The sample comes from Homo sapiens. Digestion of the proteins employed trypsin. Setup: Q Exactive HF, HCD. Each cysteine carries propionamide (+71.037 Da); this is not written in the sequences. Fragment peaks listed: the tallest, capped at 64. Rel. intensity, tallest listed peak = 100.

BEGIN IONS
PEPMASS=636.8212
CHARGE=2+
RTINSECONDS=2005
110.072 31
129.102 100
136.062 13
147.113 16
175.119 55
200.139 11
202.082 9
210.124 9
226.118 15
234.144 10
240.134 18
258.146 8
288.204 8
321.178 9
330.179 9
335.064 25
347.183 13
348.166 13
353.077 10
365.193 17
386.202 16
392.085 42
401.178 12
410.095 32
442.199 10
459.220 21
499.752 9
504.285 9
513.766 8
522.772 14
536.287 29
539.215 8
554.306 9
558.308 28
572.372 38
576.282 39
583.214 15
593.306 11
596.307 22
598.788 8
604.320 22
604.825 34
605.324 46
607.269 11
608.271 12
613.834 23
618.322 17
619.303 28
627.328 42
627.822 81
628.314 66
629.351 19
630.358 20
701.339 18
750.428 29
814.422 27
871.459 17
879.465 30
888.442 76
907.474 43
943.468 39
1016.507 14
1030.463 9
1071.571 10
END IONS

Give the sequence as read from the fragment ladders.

Precursor neutral mass is 1271.628 Da (m/z 636.8212, charge state 2+).

The y ladder begins at 19.018 (water plus a proton) and is read from the C-terminus:
y1 175.119: +156.101 = R
y2 288.204: +113.085 = L/I
y4 554.306: +266.102 = perhaps E + H (order unknown)
y5 701.339: +147.033 = M(+15.99)
y6 814.422: +113.083 = L/I
y7 943.468: +129.046 = E
y8 1071.571: +128.103 = K
Gap between the last y ion and the whole peptide (MH+): 201.06 = perhaps N + S (order unknown)

The b ions, taken from the N-terminus, build up from a proton (1.007):
b2 202.082: +201.075 = perhaps N + S (order unknown)
b3 330.179: +128.097 = K
b4 459.220: +129.041 = E

Together the steps give <201.075>KELM(ox)<266.102>LR, with each open stretch written as its mass. Mass does not tell L from I, so L stands for either.

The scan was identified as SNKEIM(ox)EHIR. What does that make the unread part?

SN accounts for the 201.075 gap (calc. 201.075).
EH accounts for the 266.102 gap (calc. 266.102).
Calculated mass 1271.629 Da; observed 1271.628 Da.

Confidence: 0.99
Assignments: 175.12 -> y1, 288.20 -> y2, 554.31 -> y4, 701.34 -> y5, 814.42 -> y6, 943.47 -> y7, 1071.57 -> y8, 536.29 -> y8(2+), 593.31 -> y9(2+), 202.08 -> b2, 330.18 -> b3, 459.22 -> b4, 750.43 -> y6-CH4SO, 879.47 -> y7-CH4SO, 504.29 -> y8-CH4SO(2+), 442.20 -> b4-NH3, 604.83 -> precursor-CH4SO(2+), 627.82 -> precursor-H2O(2+), 628.31 -> precursor-NH3(2+), 110.07 -> imm H, 605.32 -> precursor-CH4SO(2+) M+1